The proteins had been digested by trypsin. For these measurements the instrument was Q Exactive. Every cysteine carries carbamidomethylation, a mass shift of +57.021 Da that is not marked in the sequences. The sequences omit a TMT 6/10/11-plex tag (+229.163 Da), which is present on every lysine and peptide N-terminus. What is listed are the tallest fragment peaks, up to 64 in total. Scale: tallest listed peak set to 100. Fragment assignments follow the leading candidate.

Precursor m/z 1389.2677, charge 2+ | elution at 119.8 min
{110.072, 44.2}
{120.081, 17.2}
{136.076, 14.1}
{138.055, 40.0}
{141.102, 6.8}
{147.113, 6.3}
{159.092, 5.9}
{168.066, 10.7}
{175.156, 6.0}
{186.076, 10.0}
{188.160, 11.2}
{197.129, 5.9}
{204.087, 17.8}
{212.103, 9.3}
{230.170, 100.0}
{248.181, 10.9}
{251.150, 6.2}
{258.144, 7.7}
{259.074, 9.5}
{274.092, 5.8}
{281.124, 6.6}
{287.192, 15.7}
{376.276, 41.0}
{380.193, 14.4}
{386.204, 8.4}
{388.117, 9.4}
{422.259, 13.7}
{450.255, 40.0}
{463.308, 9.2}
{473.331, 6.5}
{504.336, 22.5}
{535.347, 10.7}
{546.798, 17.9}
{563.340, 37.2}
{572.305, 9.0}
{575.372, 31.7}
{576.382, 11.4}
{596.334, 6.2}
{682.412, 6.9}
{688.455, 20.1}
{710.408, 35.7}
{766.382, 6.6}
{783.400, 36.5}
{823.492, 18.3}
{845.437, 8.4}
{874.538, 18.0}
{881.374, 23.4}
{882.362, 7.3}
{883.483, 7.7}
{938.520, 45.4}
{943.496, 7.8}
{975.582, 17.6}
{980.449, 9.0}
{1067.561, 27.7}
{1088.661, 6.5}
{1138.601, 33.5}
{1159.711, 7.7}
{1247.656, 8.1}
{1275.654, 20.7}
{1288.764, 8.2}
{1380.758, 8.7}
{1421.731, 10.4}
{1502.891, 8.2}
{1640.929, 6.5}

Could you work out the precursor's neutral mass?
(m/z − 1.00728) × 2 = 2776.521 Da.

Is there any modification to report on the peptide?
The answer is no.

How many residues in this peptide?
20 residues in total.

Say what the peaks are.
376.276 y1 +K
504.336 y2 +Q
575.372 y3 +A
688.455 y4 +L
874.538 y5 +W
975.582 y6 +T
1088.661 y7 +L
1159.711 y8 +A
1502.891 y11 +ITE
287.192 b1 +G
450.255 b2 +Y
563.340 b3 +I
710.408 b4 +F
823.492 b5 +I
938.520 b6 +D
1067.561 b7 +E
1138.601 b8 +A
1275.654 b9 +H
845.437 b13^2
943.496 b15-18^2
422.259 a2
535.347 a3
682.412 a4
1247.656 a9
1380.758 precursor-17^2
251.150 internal HI
110.072 Imm-H
120.081 Imm-F
136.076 Imm-Y
159.092 Imm-W
230.170 intact tag

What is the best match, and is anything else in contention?
GYIFIDEAHITEALTWLAQK [99%]

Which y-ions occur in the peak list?
y1, y2, y3, y4, y5, y6, y7, y8 and y11.

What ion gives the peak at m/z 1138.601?
Assignment for m/z 1138.601: b8, i.e. the first 8 residues (GYIFIDEA), charge 1+.

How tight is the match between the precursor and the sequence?
We calculate m/z 1389.2676, so the error is +0.1 ppm.